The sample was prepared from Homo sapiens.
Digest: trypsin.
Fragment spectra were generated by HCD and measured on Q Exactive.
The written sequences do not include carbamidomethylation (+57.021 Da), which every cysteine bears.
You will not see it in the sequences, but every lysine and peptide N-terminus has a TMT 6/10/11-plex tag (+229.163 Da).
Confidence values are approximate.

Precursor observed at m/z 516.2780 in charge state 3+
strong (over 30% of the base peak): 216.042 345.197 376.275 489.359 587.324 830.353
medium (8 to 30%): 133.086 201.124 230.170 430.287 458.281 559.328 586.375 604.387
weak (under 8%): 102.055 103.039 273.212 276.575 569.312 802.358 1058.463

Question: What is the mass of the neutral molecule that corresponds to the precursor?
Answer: 1545.812 Da, i.e. (m/z − 1.00728) × 3.

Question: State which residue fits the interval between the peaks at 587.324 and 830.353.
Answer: The separation is 243.029, consistent with tyrosine (Y) with phosphorylation at residue mass 243.030.

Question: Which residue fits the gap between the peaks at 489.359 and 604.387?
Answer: Observed 115.028, residue mass 115.027, matched to aspartate (D).

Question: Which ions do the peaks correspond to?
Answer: imm. E = 102.055; imm. Y(ph) = 216.042; tag ion = 230.170; b1 = 345.197; y1 = 376.275; a2 = 430.287; b2 = 458.281; y2 = 489.359; a3 = 559.328; b3-18 = 569.312; y3-18 = 586.375; b3 = 587.324; y3 = 604.387; a4 = 802.358; b4 = 830.353; b6 = 1058.463

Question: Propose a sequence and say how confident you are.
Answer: {"DLEY(ph)LDLK": "99%"}

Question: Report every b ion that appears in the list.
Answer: b1, b2, b3, b4 and b6.

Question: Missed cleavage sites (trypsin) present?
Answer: Count: 0.

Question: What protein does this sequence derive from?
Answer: Pleckstrin homology domain-containing family A member 7 (PLEKHA7, Q6IQ23), residues 662 to 669.

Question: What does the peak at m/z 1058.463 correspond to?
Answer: m/z 1058.463 corresponds to b6, i.e. the first 6 residues (DLEYLD), charge 1+.